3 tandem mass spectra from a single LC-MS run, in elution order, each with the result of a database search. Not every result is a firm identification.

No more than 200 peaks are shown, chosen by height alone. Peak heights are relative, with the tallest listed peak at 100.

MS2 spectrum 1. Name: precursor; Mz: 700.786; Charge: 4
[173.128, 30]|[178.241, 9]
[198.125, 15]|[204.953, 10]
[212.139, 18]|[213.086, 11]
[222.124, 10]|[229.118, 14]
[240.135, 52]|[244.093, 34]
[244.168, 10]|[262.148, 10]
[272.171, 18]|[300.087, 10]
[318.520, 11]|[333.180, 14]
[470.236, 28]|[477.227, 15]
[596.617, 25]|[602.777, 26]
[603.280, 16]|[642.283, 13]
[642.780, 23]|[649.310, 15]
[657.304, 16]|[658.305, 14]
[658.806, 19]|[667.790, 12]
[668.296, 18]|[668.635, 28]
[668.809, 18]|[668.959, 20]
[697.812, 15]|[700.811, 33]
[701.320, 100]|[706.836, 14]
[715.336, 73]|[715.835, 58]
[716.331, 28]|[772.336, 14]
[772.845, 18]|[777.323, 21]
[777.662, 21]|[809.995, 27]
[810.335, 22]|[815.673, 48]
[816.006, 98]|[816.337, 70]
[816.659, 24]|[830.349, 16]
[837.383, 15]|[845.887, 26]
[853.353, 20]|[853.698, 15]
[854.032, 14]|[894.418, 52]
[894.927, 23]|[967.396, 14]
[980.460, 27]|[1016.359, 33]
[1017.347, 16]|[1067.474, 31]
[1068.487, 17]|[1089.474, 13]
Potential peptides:
1. GS[+79.9663]LDSDNDDEKDPQHSSNATHHADK (prob. 55%)
2. GSLDS[+79.9663]DNDDEKDPQHSSNATHHADK (prob. 35%)
Neutral mass: 2799.115 Da
Annotation, taking the likeliest candidate: 240.135 is b3-98, 333.180 is y3, 470.236 is y4, 477.227 is y13^3, 602.777 is y11^2, 603.280 is y11^2 isotope, 715.336 is y13^2, 715.835 is y13^2 isotope, 716.331 is y13^2 2nd isotope, 772.845 is y14^2, 980.460 is y9, 1067.474 is y10

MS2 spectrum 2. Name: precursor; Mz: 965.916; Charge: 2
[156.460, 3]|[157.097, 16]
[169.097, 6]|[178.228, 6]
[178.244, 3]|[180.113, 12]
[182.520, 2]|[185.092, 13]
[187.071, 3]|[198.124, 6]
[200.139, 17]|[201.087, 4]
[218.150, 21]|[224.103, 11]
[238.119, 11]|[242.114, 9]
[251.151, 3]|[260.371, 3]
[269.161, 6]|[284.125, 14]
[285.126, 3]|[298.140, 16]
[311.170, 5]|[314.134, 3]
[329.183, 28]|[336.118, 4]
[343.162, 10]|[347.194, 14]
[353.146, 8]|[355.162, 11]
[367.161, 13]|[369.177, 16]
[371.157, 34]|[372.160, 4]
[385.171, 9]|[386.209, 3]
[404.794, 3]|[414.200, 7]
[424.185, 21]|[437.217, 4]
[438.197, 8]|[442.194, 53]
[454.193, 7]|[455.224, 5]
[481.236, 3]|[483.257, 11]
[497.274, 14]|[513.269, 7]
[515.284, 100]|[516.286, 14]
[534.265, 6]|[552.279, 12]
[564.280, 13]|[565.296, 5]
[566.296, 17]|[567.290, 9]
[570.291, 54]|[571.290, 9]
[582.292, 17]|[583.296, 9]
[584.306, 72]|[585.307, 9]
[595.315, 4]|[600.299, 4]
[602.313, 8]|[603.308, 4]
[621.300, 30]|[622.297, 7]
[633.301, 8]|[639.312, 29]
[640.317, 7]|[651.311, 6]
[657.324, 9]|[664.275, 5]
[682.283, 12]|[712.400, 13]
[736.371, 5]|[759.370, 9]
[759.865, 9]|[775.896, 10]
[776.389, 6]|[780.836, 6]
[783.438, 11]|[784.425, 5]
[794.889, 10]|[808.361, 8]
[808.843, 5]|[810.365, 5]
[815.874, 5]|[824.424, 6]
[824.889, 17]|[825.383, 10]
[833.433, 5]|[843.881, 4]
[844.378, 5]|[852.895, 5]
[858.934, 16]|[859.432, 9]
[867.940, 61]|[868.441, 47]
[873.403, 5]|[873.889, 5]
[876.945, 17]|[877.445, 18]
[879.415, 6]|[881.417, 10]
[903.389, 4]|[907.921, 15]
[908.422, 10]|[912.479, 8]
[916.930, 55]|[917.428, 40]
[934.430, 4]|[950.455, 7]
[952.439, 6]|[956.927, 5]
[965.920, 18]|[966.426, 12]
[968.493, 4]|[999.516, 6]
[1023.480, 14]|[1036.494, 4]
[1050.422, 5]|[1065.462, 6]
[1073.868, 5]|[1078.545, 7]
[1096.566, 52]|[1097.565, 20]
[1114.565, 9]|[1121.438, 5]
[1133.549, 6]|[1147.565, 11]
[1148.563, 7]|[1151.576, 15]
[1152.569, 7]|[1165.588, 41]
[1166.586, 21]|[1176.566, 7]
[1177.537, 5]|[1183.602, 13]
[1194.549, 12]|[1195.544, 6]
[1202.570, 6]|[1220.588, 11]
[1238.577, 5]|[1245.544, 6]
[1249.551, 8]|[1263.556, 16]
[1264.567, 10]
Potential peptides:
1. SPGEAKS[+79.9663]PSEAKS[+79.9663]PAEAK (prob. 99%)
Theoretical neutral mass: 1929.8122 Da
Explained intensity: 59%
Neutral mass: 1929.817 Da
Annotation: 157.097 is a2, 169.097 is int(PA), 185.092 is b2, 187.071 is int(GE), 200.139 is y2-18, 201.087 is int(EA), 218.150 is y2, 224.103 is b3-18, 242.114 is b3, 284.125 is int(PGE), 285.126 is int(PGE) isotope, 298.140 is int(PAE), 314.134 is int(PSE), 329.183 is y3-18, 343.162 is a4, 347.194 is y3, 353.146 is b4-18, 355.162 is int(PGEA), 369.177 is int(PAEA), 371.157 is b4, 372.160 is b4 isotope, 385.171 is int(PSEA), 414.200 is a5, 424.185 is b5-18, 442.194 is b5, 483.257 is int(PGEAK), 497.274 is y5-18, 513.269 is int(PSEAK), 515.284 is y5, 516.286 is y5 isotope, 552.279 is b6-18, 570.291 is b6, 571.290 is b6 isotope, 584.306 is y6-98, 585.307 is y6-98 isotope, 639.312 is b7-98, 640.317 is b7-98 isotope, 664.275 is y6-18, 682.283 is y6, 712.400 is y7-98, 736.371 is b8-98, 780.836 is y14^2, 783.438 is y8-98, 808.361 is b16-98^2, 824.889 is y16-98^2, 825.383 is y16-98^2 isotope, 843.881 is b17-98^2, 844.378 is b17-98^2 isotope, 873.403 is y17-98^2, 881.417 is y8, 912.479 is y9-98, 916.930 is precursor-98^2, 917.428 is precursor-98^2 isotope, 952.439 is b10-98, 965.920 is precursor^2, 966.426 is precursor^2 isotope, 999.516 is y10-98, 1023.480 is b11-98, 1050.422 is b10, 1096.566 is y11-98, 1097.565 is y11-98 isotope, 1151.576 is b12-98, 1194.549 is y11, 1195.544 is y11 isotope, 1249.551 is b12, 1263.556 is y12-98, 1264.567 is y12-98 isotope

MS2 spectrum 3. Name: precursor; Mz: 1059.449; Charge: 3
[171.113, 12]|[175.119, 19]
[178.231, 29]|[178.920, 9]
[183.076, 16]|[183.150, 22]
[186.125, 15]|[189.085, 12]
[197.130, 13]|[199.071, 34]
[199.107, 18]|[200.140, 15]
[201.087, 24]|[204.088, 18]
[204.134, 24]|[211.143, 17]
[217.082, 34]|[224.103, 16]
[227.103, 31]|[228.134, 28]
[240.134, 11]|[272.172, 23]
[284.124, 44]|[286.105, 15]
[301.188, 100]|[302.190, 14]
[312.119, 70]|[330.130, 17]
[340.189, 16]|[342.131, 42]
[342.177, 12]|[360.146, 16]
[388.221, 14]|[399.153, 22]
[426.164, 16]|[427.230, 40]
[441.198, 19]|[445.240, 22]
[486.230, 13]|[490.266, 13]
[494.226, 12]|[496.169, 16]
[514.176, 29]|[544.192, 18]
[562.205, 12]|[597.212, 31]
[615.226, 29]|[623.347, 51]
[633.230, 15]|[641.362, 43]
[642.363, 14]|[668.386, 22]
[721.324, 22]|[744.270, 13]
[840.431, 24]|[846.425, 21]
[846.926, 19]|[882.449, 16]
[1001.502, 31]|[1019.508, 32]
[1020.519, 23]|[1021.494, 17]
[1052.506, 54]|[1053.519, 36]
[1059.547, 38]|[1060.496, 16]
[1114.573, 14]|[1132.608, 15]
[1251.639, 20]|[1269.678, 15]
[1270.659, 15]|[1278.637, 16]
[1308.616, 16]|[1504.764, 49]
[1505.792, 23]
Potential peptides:
1. [+42.0106]-ASESDTEEFYDAPEDVHLGT[+79.9663]GYPVGSPGK (prob. 65%)
2. [+42.0106]-ASES[+79.9663]DTEEFYDAPEDVHLGTGYPVGSPGK (prob. 10%)
3. [+42.0106]-ASESDTEEFY[+79.9663]DAPEDVHLGTGYPVGSPGK (prob. 5%)
4. anything else (prob. 20%)
Neutral mass: 3175.325 Da
Annotation, taking the likeliest candidate: 183.076 is b2-18, 186.125 is y2-18, 201.087 is b2, 204.134 is y2, 284.124 is int(DAP), 301.188 is y3, 302.190 is y3 isotope, 312.119 is b3-18, 330.130 is b3, 342.131 is int(PED), 388.221 is y4, 399.153 is b4-18, 426.164 is int(FYD), 427.230 is y5-18, 441.198 is int(PEDV), 445.240 is y5, 514.176 is b5-18, 615.226 is b6-18, 623.347 is y7-18, 641.362 is y7, 642.363 is y7 isotope, 744.270 is b7-18, 846.425 is y17-98^2, 846.926 is y17-98^2 isotope, 1001.502 is y11-98, 1251.639 is y13-98

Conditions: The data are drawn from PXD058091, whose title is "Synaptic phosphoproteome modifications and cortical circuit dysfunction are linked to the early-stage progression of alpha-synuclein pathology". The sample under study is from Mus musculus. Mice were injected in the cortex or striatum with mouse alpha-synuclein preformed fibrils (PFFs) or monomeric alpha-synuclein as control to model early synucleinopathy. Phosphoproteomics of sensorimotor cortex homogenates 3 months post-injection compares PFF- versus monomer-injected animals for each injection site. Sample conditions: strain: C57; material: sensorimotor cortex homogenate; treatment: monomeric alpha-synuclein (control); time: 3 months post-injection; extract: phosphopeptide enrichment (PolyMAC). Cleavage enzyme: trypsin. How were the spectra acquired? On Orbitrap Fusion Lumos, using HCD.